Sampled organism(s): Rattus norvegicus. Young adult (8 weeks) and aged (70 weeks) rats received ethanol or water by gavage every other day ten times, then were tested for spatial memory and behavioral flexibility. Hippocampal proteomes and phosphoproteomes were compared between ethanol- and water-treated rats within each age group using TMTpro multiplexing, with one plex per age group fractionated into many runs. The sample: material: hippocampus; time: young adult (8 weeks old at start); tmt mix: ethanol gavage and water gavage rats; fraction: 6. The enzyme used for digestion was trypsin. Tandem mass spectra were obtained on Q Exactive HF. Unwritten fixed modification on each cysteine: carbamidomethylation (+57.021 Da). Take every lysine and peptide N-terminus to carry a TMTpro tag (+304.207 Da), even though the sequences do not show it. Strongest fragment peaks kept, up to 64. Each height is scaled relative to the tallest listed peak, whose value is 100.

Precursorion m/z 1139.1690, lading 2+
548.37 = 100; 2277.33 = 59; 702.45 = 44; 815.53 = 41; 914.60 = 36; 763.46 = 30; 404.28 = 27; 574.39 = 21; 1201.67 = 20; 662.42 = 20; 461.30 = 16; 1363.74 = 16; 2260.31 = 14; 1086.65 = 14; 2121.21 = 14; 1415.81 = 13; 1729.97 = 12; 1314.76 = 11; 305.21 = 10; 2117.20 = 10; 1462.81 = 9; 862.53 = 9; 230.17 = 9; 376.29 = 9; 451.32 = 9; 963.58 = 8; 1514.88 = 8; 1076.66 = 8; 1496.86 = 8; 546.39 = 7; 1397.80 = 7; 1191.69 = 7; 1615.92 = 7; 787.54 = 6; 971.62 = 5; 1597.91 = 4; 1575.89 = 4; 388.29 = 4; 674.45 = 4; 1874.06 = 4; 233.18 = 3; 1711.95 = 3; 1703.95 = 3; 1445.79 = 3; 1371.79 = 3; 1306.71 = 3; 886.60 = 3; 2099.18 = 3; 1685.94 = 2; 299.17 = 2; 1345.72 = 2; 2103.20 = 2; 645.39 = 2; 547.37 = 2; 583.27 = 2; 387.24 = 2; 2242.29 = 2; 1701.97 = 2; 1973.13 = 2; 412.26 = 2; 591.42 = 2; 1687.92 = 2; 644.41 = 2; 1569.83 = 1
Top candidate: VGIQIVGDDLTVTNPK
Estimated confidence: 99%
Molecular formula: C89[13C]14H175N21[15N]4O31 | Monoisotopic mass: 2276.3237 Da | Mass error: -0.1 ppm | Matched intensity: 90% | Bonds covered: 15 of 15 | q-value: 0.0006 | Precursor neutral mass: 2276.323 Da | Peptide ends: one end was not made by the enzyme
Explained peaks: {"451.32": "y1", "548.37": "y2", "662.42": "y3", "763.46": "y4", "862.53": "y5", "963.58": "y6", "1076.66": "y7", "1191.69": "y8", "1306.71": "y9", "1363.74": "y10", "1462.81": "y11", "1575.89": "y12", "1703.95": "y13", "1874.06": "y15", "404.28": "b1", "461.30": "b2", "574.39": "b3", "702.45": "b4", "815.53": "b5", "914.60": "b6", "971.62": "b7", "1086.65": "b8", "1201.67": "b9", "1314.76": "b10", "1415.81": "b11", "1514.88": "b12", "1615.92": "b13", "1729.97": "b14", "644.41": "y3-H2O", "645.39": "y3-NH3", "1345.72": "y10-H2O", "1445.79": "y11-NH3", "1685.94": "y13-H2O", "1397.80": "b11-H2O", "1496.86": "b12-H2O", "1597.91": "b13-H2O", "1711.95": "b14-H2O", "376.29": "a1", "546.39": "a3", "674.45": "a4", "787.54": "a5", "886.60": "a6", "1701.97": "a14", "2277.33": "prec", "299.17": "int. GIQ", "412.26": "int. GIQI", "305.21": "whole tag"}